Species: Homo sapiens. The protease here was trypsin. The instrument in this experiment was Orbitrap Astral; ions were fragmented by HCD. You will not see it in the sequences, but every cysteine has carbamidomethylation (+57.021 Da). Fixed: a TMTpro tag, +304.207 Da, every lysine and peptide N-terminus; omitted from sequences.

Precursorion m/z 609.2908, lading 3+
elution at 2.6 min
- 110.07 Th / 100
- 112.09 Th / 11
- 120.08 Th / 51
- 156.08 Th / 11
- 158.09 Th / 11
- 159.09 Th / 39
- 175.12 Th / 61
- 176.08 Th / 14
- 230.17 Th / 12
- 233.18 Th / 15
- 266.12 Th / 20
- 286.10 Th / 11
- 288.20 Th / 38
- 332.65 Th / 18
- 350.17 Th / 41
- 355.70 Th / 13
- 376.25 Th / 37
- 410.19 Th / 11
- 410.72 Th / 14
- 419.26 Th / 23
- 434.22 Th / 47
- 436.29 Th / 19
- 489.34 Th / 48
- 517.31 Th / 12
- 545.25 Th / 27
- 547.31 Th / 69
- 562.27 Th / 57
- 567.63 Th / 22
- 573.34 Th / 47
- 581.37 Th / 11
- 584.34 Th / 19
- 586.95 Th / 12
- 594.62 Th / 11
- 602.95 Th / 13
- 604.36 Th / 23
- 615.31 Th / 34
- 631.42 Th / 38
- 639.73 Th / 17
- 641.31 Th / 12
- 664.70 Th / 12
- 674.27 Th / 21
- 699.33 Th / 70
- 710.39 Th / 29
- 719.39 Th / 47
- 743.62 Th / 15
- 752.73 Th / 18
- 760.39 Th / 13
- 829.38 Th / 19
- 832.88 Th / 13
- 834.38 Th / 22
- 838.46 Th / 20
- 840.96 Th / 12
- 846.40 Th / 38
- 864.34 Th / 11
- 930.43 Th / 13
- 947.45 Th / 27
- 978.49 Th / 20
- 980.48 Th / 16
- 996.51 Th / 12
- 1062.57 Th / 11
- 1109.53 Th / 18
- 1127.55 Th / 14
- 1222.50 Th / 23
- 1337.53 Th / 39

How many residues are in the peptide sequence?
A total of 12 residues.

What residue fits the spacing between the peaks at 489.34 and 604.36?
A difference of 115.02 is observed; it matches aspartate (D), residue mass 115.03.

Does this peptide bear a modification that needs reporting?
Negative.

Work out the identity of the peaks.
175.12: y1
434.22: y3
562.27: y4
699.33: y5
350.17: y5++
846.40: y6
947.45: y7
1222.50: y9
1337.53: y10
376.25: b1
489.34: b2
604.36: b3
719.39: b4
158.09: y1-NH3
545.25: y4-NH3
829.38: y6-NH3
930.43: y7-NH3
266.12: internal HQ
110.07: H immonium
112.09: R-NH3 immonium
120.08: F immonium

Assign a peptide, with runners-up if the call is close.
AIDDCTFHQCVR (secure)

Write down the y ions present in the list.
y1, y3, y4, y5, y6, y7, y9 and y10.